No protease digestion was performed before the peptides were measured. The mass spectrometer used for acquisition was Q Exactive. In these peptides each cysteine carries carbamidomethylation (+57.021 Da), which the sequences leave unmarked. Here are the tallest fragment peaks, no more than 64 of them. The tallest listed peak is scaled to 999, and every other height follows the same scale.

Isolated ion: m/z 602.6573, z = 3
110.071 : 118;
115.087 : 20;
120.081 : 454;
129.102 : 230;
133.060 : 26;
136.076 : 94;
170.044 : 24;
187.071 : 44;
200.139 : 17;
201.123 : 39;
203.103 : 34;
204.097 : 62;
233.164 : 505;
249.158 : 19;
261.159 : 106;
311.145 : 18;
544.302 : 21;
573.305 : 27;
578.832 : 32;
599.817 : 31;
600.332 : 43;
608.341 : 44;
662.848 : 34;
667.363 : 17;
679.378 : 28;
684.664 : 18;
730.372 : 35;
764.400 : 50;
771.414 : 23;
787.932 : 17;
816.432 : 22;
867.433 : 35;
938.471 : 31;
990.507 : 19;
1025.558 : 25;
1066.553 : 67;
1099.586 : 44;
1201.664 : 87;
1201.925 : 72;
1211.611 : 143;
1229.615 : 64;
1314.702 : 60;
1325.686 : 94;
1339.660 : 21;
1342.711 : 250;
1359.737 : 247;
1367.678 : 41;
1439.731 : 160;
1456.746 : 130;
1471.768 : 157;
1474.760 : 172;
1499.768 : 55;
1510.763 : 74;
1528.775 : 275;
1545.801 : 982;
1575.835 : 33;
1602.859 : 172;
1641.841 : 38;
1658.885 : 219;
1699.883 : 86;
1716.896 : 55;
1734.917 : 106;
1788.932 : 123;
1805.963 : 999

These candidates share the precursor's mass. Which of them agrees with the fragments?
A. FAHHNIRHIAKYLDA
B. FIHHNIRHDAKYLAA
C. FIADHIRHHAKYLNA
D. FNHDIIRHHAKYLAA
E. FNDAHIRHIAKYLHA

C, FIADHIRHHAKYLNA.

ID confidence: near certain, 99%
Identified fragments: 204.097 [y2+], 608.341 [y5+], 679.378 [y6+], 816.432 [y7+], 1359.737 [y11+], 1474.760 [y12+], 1545.801 [y13+], 1658.885 [y14+], 261.159 [b2+], 599.817 [b10++], 1602.859 [b13+], 1716.896 [b14+], 187.071 [y2-NH3+], 1342.711 [y11-NH3+], 1456.746 [y12-H2O+], 1528.775 [y13-NH3+], 764.400 [y13-H2O++], 1641.841 [y14-NH3+], 1471.768 [b12-H2O+], 1699.883 [b14-NH3+], 233.164 [a2+], 1805.963 [precursor+], 200.139 [int AK], 110.071 [immonium H], 120.081 [immonium F], 136.076 [immonium Y]